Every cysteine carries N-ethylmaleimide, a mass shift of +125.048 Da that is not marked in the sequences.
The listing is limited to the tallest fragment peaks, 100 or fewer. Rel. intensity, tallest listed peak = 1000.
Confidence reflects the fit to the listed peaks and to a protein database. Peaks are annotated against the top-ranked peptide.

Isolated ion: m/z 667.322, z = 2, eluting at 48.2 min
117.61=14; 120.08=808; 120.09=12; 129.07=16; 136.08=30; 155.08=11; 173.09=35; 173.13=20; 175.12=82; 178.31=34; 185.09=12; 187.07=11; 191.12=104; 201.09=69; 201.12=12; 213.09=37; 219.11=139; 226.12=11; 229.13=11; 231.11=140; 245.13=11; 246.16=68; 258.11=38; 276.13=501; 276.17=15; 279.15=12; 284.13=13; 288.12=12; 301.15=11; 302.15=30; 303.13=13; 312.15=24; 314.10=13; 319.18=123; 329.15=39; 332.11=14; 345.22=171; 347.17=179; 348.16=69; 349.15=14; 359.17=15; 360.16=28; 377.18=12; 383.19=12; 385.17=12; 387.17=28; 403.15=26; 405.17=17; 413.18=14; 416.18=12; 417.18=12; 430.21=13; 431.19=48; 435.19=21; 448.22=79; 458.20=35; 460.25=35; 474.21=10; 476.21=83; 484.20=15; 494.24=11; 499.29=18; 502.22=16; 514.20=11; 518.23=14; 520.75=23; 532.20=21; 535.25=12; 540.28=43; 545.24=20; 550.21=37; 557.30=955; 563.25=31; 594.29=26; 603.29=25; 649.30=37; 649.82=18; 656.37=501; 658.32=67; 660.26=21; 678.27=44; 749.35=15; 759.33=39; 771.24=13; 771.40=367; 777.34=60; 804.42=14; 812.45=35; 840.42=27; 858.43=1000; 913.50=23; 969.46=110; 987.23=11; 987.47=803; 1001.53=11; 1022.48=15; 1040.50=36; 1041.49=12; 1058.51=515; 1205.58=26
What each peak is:
y1: 175.12
y2: 246.16
y3: 345.22
y4: 460.25
y5: 557.30
y6: 656.37
y7: 771.40
y8: 858.43
y9: 987.47
y9 2+: 494.24
y10: 1058.51
y11: 1205.58
y11 2+: 603.29
b2: 129.07
b3: 276.13
b4: 347.17
b5: 476.21
b6: 563.25
b7: 678.27
b8: 777.34
y2-NH3: 229.13
y5-NH3: 540.28
y8-H2O: 840.42
y9-H2O: 969.46
y10-H2O: 1040.50
y10-NH3: 1041.49
y10-H2O 2+: 520.75
y11-H2O 2+: 594.29
b5-H2O: 458.20
b6-H2O: 545.24
b7-H2O: 660.26
b8-H2O: 759.33
a4: 319.18
a5: 448.22
a6: 535.25
a8: 749.35
prec-H2O 2+: 658.32
int(AE-CO): 173.09
int(PD-CO): 185.09
int(AF-CO): 191.12
int(AE): 201.09
int(PD): 213.09
int(AF): 219.11
int(AES): 288.12
int(DVP): 312.15
int(ESD-H2O): 314.10
int(ESD): 332.11
int(FAE): 348.16
int(PDVA): 383.19
int(AESD): 403.15
int(FAES): 435.19
imm F: 120.08
Possible peptides:
1. GAFAESDVPDVAR (99%)
Elemental formula: C57H88N16O21
Theoretical neutral mass: 1332.6310 Da
Explained intensity: 88%
Backbone bonds with an ion: 11 of 12
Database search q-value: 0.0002
Order not shown by the fragments: G1-A2

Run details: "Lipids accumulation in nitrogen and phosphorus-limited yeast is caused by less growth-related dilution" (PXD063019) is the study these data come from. Organisms in this study: Yarrowia lipolytica and Rhodotorula toruloides. Sample conditions: strain: IFO0880; material: cells; method: label-free data-dependent acquisition, Orbitrap Fusion Lumos. Proteins were cut into peptides with trypsin. Fragmentation mode: HCD.